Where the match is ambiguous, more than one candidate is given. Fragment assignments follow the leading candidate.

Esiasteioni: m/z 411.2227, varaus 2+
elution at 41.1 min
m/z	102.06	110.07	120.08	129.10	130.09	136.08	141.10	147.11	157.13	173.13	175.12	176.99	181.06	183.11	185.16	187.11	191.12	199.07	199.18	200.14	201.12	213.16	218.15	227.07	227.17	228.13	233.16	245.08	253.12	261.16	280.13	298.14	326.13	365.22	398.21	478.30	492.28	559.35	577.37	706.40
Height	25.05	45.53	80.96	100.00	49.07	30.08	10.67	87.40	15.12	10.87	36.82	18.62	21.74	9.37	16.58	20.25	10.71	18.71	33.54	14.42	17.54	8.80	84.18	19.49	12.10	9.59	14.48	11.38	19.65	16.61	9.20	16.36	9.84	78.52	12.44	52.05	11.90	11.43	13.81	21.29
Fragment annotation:
| m/z | ion |
|---|---|
| 147.11 | y1 |
| 218.15 | y2 |
| 365.22 | y3 |
| 478.30 | y4 |
| 577.37 | y5 |
| 245.08 | b2 |
| 129.10 | y1-H2O |
| 130.09 | y1-NH3 |
| 200.14 | y2-H2O |
| 201.12 | y2-NH3 |
| 227.07 | b2-H2O |
| 326.13 | b3-H2O |
| 102.06 | a1 |
| 185.16 | int. VL-CO |
| 213.16 | int. VL |
| 233.16 | int. LF-CO |
| 261.16 | int. LF |
| 120.08 | F immonium |
Proposed peptide: EDVLFAK
Match confidence: confident, 99%
Molecular formula: C38H60N8O12 | Error: -2.7 ppm | Matched intensity: 63% | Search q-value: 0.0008 | Species: Drosophila melanogaster

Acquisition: The sample under study is from Drosophila melanogaster. Digest: trypsin. Mass spectrometer: Q Exactive. Fragmentation method: HCD.